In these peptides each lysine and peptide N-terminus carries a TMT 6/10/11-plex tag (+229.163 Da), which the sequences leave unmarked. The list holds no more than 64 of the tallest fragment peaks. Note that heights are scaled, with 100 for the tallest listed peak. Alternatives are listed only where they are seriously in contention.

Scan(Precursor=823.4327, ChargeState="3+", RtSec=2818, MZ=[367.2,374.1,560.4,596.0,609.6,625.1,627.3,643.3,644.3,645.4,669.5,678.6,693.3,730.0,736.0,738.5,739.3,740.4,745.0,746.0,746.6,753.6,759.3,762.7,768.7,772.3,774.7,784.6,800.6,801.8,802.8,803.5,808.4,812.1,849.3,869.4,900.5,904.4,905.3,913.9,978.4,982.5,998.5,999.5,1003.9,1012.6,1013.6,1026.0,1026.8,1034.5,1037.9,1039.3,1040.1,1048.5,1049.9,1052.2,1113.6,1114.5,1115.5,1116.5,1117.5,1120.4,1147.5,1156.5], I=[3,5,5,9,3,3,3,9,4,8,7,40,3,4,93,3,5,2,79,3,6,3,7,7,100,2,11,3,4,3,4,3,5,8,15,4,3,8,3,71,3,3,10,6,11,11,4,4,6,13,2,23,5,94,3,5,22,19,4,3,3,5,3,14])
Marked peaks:
  374.1 y3
  643.3 y6
  772.3 y7
  678.6 y10++
  800.6 y12++
  367.2 b1
  627.3 b3
  869.4 b5
  1113.6 b7
  784.6 b9++
  849.3 b10++
  913.9 b11++
  1012.6 b13++
  1048.5 b14++
  745.0 b15+++
  768.7 b16+++
  1039.3 b14-H2O++
  736.0 y11++ or b8++
  998.5 b6 or y9
  1003.9 b13-H2O++ or b13-NH3++
  644.3 y6 isotope
  1114.5 b7 isotope
Best hit: HFLLEEDKPEEPTAHAF [confident, 99%]
Modifications: only the fixed ones; Formula: C108[13C]8H172N24[15N]2O33; Error: -1.1 ppm; Explained intensity: 75%; Cleavages seen: 11 of 16; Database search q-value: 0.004; Organism: Homo sapiens; Cleavage: one end was not made by the enzyme; Stretches of unproven order: F2-L3, L4-E5, E6-D7, K8-P9, P12-T13

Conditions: Taxon: Homo sapiens. Conditions of this sample: material: nuclear lysate; extract: streptavidin enrichment of biotin-tagged chromatin proteins. Digestion was done with trypsin. The peptide ions were fragmented by CID; the mass spectrometer was LTQ Orbitrap. Fragments were measured at unit resolution, so match them within 0.5 m/z.